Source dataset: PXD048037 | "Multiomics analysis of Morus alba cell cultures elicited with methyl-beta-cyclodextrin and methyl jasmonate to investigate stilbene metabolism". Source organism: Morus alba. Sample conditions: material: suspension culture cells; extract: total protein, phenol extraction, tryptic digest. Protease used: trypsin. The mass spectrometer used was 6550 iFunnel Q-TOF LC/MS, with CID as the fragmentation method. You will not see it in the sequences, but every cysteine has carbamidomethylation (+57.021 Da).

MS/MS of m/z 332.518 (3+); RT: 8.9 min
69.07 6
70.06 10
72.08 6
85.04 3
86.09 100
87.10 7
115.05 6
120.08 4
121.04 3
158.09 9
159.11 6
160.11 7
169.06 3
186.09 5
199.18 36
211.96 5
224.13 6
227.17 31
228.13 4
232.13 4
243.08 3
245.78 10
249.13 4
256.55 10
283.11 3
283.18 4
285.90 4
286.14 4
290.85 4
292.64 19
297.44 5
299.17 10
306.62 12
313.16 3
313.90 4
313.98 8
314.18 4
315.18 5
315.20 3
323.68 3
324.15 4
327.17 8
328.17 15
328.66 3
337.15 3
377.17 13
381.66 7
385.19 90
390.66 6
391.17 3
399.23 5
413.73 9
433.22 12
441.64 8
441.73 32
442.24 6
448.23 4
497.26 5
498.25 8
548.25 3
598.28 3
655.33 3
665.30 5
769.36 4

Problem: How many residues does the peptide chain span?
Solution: 10 residues in total.

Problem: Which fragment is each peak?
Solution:
497.26	y5
249.13	y5(2+)
292.64	y6(2+) +S
655.33	y7 +A
328.17	y7(2+)
769.36	y8 +N
385.19	y8(2+)
441.73	y9(2+) +L
227.17	b2 +IL
433.22	y9-NH3(2+)
199.18	a2
228.13	int LN
86.09	immonium L/I
87.10	immonium L/I M+1

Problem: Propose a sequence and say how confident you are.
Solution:
1) ILNASGHAGR (confident)

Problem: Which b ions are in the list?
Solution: b2.

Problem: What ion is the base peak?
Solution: Peak at m/z 86.09, assigned immonium L/I: the immonium ion of leucine or isoleucine.